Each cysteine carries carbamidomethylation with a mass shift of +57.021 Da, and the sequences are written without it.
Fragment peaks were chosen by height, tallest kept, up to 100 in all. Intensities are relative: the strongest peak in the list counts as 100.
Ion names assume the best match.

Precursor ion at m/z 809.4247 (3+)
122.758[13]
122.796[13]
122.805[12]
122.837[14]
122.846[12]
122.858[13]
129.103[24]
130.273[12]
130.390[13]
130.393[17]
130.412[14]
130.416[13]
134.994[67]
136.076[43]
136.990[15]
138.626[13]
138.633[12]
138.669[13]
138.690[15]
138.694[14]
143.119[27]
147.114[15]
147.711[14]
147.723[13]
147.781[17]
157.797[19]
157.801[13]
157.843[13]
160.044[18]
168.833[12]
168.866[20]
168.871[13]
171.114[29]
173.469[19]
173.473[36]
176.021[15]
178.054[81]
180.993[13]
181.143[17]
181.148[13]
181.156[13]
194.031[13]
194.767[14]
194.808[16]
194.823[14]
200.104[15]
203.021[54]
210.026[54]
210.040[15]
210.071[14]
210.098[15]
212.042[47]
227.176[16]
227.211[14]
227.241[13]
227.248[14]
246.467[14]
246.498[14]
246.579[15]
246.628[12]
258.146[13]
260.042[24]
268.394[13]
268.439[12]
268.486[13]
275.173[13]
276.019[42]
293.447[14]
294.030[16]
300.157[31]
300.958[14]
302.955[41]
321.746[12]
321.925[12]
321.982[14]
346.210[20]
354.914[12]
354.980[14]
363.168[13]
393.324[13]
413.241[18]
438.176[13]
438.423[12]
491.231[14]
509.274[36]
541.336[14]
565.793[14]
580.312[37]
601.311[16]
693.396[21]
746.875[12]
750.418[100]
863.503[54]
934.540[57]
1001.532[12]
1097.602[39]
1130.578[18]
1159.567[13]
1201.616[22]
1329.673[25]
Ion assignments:
m/z 147.114: y1
m/z 275.173: y2
m/z 346.210: y3
m/z 509.274: y4
m/z 580.312: y5
m/z 693.396: y6
m/z 750.418: y7
m/z 863.503: y8
m/z 934.540: y9
m/z 1097.602: y10
m/z 171.114: b2
m/z 300.157: b3
m/z 413.241: b4
m/z 541.336: b5
m/z 1001.532: b9
m/z 1130.578: b10
m/z 565.793: b10 2+
m/z 1201.616: b11
m/z 601.311: b11 2+
m/z 1329.673: b12
m/z 746.875: b13 2+
m/z 129.103: y1-H2O
m/z 258.146: y2-NH3
m/z 246.628: y4-NH3 2+
m/z 143.119: a2
m/z 363.168: int AQY
m/z 136.076: Imm-Y
Call: AVELKPDFTEAQYALGIAYAQK, 99%
Elemental formula: C112H172N26O34
Error: -0.3 ppm
Matched intensity: 35%
Cleavages seen: 17 of 21
Protein: Exported protein (KsCSTR_31420, Q1Q4Y7)
Residues: 123-144

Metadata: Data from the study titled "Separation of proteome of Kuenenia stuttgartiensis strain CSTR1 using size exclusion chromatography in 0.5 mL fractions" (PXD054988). Species of origin: Candidatus Kuenenia stuttgartensis. Protease: trypsin. Instrument used: Orbitrap Fusion. Fragmentation used: HCD.